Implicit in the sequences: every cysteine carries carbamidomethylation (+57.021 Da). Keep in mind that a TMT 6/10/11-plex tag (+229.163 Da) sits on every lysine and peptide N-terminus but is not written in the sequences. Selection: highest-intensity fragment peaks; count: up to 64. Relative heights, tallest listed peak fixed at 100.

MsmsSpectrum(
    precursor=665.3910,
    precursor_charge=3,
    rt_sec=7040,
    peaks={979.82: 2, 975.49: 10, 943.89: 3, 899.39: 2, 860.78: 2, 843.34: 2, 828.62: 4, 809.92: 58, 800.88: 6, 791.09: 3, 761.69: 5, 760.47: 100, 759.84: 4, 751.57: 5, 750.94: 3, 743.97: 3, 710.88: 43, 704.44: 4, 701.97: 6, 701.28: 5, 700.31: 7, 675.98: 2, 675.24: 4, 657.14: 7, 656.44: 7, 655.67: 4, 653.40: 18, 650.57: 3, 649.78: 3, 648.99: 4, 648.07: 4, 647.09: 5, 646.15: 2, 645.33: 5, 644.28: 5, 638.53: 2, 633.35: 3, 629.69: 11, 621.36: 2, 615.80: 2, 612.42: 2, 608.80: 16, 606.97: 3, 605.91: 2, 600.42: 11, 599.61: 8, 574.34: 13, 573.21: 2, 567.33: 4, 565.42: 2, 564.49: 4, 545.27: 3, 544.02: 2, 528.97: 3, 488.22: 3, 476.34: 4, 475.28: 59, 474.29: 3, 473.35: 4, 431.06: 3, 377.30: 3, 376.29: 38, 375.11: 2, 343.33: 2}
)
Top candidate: ITGVDLFGTTDAVVK (confidence 99%)
Calculated monoisotopic mass: 1993.1501 Da
Precursor error: +0.5 ppm
Intensity explained: 63%
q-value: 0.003
Specificity: one end was not made by the enzyme
Order not fixed by the main ion series: T2-V4, D5-F7, G8-A12
Fragment ions:
ion	m/z
b1	343.33
y1	376.29
y1 isotope	377.30
y2	475.28
y2 isotope	476.34
y3	574.34
b4	600.42
b10-H2O 2+	608.80
b12 2+	710.88
y5 or b13 2+	760.47
b14 2+	809.92
b7	975.49

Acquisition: The sample analysed here came from Mus musculus. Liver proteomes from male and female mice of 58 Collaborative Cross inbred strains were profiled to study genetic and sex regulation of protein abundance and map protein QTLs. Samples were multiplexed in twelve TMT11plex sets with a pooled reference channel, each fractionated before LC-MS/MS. Experimental condition: material: liver; strain: Collaborative Cross inbred strains (mixed); mixed: 10 Collaborative Cross mice of both sexes plus pooled reference channel. For digestion, trypsin was used. Acquired on Orbitrap Fusion Lumos with CID. Fragments were measured at unit resolution, so match them within 0.5 m/z.